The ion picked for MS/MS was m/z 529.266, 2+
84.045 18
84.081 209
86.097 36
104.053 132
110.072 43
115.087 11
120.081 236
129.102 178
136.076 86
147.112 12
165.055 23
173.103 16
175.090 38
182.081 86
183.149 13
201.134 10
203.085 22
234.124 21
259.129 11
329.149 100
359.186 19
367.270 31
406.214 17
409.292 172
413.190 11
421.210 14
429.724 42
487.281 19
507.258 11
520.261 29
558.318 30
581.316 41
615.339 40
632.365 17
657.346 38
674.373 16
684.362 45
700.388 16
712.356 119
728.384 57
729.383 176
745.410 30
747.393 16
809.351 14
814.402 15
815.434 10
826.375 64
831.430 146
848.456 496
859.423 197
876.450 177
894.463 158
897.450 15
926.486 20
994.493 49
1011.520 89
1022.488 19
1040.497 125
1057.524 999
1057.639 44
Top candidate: MARKAGNFY
Confidence: 99%
Next best: none close
Mods: none
Molecular formula: C47H72N14O12S
Intensity explained: 66%
Bonds covered: 8 of 8
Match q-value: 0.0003
Neutral mass: 1056.517 Da
Peak identities: 84.081 = imm(K-NH3); 104.053 = imm(M); 120.081 = imm(F); 136.076 = imm(Y); 175.090 = a2; 182.081 = y1; 203.085 = b2; 329.149 = y2; 359.186 = b3; 429.724 = b8-H2O^2; 487.281 = b4; 520.261 = parent-H2O^2; 558.318 = b5; 615.339 = b6; 712.356 = b7-NH3; 729.383 = b7; 848.456 = a8; 859.423 = b8-NH3; 876.450 = b8; 926.486 = y8; 1057.524 = parent

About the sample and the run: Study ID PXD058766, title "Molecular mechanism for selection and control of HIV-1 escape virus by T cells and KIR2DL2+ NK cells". Species in the dataset: Homo sapiens and Human immunodeficiency virus 1. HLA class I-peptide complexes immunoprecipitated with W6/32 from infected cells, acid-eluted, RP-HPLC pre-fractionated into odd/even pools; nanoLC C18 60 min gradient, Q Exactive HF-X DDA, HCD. Sample details: strain: CD4.221-C*12:02; material: B lymphoblastoid cells; treatment: HIV-1 NL4-3 PolV472A infection; genotype: virus Pol V472A mutant; time: 3 days post infection; extract: HLA class I peptides (W6/32 immunoprecipitation); fraction: even fraction pool. These peptides were analyzed without prior protease digestion.